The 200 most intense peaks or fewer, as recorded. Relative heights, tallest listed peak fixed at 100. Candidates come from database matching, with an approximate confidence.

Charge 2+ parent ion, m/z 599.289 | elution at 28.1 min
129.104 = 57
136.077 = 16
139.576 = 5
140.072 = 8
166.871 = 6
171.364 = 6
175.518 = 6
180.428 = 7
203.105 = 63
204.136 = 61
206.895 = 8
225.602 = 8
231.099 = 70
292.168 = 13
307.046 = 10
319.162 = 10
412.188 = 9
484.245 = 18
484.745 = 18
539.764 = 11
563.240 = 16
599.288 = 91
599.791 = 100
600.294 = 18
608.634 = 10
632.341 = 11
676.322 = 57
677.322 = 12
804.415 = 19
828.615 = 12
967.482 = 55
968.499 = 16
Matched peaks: 204.136 is y2 | 319.162 is y3 | 563.240 is y5 | 676.322 is y6 | 804.415 is y7 | 967.482 is y8 | 484.245 is y8++ | 231.099 is b2 | 129.104 is y1-H2O | 539.764 is y9-H2O++ | 203.105 is a2 | 599.288 is precursor++ | 292.168 is internal YK | 136.077 is immonium Y | 484.745 is y8++ isotope | 599.791 is precursor++ isotope | 600.294 is precursor++ 2nd isotope | 677.322 is y6 isotope
Proposed peptides: {"TEYKIDEDGK": "99%"}
Modified residues: none | Elemental formula: C51H80N12O21 | Calculated monoisotopic mass: 1196.5561 Da | Intensity explained: 85% | Neutral mass: 1196.563 Da | Order not fixed by the main ion series: T1-E2, D6-E7, G9-K10

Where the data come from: The sample was obtained from Homo sapiens. Method used for fragmentation: HCD.